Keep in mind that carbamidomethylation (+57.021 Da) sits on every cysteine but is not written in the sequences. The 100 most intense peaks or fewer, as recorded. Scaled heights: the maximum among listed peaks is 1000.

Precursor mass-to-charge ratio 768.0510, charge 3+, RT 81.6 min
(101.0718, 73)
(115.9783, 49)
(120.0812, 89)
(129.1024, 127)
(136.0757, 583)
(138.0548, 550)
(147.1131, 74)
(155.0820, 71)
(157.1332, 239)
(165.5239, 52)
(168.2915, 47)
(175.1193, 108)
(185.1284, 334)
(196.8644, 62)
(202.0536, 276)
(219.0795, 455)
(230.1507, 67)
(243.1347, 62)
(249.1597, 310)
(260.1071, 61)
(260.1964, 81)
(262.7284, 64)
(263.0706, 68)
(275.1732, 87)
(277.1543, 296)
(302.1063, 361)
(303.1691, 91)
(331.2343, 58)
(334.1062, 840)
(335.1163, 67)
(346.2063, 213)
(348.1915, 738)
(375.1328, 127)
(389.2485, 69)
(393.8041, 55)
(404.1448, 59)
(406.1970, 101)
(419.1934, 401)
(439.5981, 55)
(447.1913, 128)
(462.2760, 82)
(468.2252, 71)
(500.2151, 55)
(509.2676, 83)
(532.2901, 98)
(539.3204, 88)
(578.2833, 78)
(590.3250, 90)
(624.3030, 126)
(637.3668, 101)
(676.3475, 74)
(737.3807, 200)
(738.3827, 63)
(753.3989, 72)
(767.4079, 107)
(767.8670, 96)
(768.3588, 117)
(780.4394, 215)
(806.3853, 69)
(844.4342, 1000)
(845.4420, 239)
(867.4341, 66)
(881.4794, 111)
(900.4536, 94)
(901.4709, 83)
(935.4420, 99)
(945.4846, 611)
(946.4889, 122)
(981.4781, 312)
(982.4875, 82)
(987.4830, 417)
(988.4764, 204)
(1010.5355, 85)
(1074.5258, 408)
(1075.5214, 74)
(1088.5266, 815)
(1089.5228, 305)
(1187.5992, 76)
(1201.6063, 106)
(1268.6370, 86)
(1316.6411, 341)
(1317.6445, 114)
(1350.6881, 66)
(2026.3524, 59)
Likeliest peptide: TKISEFNDVSSINNYQMALK (very likely)
Modifications: none | Precursor error: +0.0 ppm | Bond coverage: 11 of 19 | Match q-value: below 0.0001
Peak annotations: Imm-Q (101.0718) | Imm-F (120.0812) | y1-18 (129.1024) | Imm-Y (136.0757) | y1 (147.1131) | b2 (230.1507) | y2 (260.1964) | y3 (331.2343) | y4 (462.2760) | b8^2 (468.2252) | y5 (590.3250) | y6 (753.3989) | y7 (867.4341) | b8 (935.4420) | y8 (981.4781) | y8 M+1 (982.4875) | y11 (1268.6370) | y12-17 (1350.6881)
Probable co-eluting peptide: AM[Oxidation]DITSYLDYAQK, charge 2, m/z 767.86; its peaks: b2 (219.0795) | y2 (275.1732) | b3 (334.1062) | y3 (346.2063) | b4 (447.1913) | y5 (624.3030) | y6 (737.3807) | y8 (987.4830) | y9 (1088.5266) | y10 (1201.6063) | y11 (1316.6411)

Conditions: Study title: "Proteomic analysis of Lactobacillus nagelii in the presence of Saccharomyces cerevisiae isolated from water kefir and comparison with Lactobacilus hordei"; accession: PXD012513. Conditions of this sample: organism: Liquorilactobacillus hordei; strain: TMW 1.1822; material: whole culture cells; treatment: none (single culture); time: 10 hour; medium: water kefir medium. The digesting enzyme was trypsin. Note that the data were acquired on Q Exactive HF with HCD fragmentation.